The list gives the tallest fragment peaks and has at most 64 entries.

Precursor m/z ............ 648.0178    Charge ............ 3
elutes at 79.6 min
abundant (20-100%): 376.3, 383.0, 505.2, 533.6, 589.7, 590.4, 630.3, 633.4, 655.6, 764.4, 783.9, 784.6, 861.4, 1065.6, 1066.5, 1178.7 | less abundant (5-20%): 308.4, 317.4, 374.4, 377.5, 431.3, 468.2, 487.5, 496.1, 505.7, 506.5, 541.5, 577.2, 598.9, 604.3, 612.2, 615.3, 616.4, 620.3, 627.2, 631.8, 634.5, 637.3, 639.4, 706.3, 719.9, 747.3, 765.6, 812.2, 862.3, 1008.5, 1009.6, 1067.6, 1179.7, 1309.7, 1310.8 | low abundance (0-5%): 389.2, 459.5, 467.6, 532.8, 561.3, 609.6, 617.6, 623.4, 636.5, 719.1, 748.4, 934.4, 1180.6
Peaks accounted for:
* 317.4 = y3^2
* 376.3 = y1
* 377.5 = y1 M+1
* 383.0 = y4^2
* 468.2 = y6^2
* 505.2 = b6^2 or y2
* 533.6 = b7^2
* 541.5 = y7^2
* 589.7 = b8^2
* 615.3 = y3-H2O
* 616.4 = y3-NH3
* 623.4 = a3
* 633.4 = y3
* 634.5 = y3 M+1
* 655.6 = b9^2
* 747.3 = y4-NH3
* 748.4 = b4
* 764.4 = y4
* 783.9 = b11^2
* 861.4 = b5
* 862.3 = b5 M+1
* 934.4 = y6
* 1008.5 = b6
* 1009.6 = b6 M+1
* 1065.6 = b7
* 1066.5 = b7 M+1
* 1178.7 = b8
* 1179.7 = b8 M+1
* 1309.7 = b9
* 1310.8 = b9 M+1
Plausible peptides:
1) [+229.1629]-EYEPIFGLMQEK[+229.1629]	0.99
Chemical formula: C84[13C]8H142N16[15N]2O25S
Monoisotopic mass: 1941.0323 Da
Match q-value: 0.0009
Taxon: Mus musculus
Measured neutral mass: 1941.032 Da

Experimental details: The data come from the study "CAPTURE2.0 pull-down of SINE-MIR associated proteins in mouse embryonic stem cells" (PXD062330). The biological source of the sample is Mus musculus. The study asks which proteins associate with MIR (a SINE transposable element family) in mouse embryonic stem cells. Cell lines expressing biotinylated dCas9 with MIR-targeting sgRNAs were used for CAPTURE2.0 biotin pull-down, and the captured proteins were quantified by TMT-labelled mass spectrometry, with the conditions multiplexed in one run. Conditions of this sample: strain: embryonic stem cells; material: cells; extract: CAPTURE2.0 biotin pull-down (biotinylated dCas9 with MIR-targeting sgRNAs). The protein sample was treated with trypsin for digestion. The mass spectrometer used was Orbitrap Eclipse, with CID as the fragmentation method. Expect fragment mass errors of up to 0.5 m/z.